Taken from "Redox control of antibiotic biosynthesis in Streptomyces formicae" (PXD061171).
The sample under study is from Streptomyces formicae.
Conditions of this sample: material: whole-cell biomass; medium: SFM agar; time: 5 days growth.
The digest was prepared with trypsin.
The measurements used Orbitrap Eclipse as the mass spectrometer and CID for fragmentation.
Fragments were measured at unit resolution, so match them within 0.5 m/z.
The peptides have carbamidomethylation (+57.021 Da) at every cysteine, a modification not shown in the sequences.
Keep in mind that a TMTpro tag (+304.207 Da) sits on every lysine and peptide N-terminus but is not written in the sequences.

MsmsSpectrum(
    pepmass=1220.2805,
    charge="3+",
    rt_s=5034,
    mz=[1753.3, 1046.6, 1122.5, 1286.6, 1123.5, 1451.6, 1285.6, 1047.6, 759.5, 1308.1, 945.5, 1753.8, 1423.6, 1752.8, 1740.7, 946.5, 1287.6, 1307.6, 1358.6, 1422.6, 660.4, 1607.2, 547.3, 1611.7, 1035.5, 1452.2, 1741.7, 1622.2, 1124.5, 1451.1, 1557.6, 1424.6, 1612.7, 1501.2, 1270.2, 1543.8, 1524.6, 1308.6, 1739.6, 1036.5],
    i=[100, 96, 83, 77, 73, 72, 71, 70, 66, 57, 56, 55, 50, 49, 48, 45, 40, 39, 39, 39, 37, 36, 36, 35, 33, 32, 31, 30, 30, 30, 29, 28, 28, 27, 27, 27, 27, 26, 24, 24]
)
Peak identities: 547.3: b2 | 660.4: b3 | 759.5: b4 | 945.5: b6 | 1035.5: y9 | 1036.5: y9 M+1 | 1046.6: b7 | 1047.6: b7 M+1 | 1122.5: y10 | 1123.5: y10 M+1 | 1285.6: y11 | 1307.6: y24^2 | 1422.6: y12 | 1451.1: y27^2 | 1739.6: y15
Best candidate: LELVGETPAGTGIYTIESTHYSGQCLEATTR 90%
Modified residues: only the fixed ones; Formula: C152[13C]7H253N39[15N]2O55S; Monoisotopic mass: 3657.8157 Da; Error: +1.1 ppm; Matched intensity: 43%; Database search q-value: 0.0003; Protein: Uncharacterized protein (KY5_5610, A0A291QGE9); Position in protein: 42-72; Taxon: Streptomyces formicae; Residues whose order the peaks leave open: L1-E2, G5-E6, P8-I16, E17-T19, G23-R31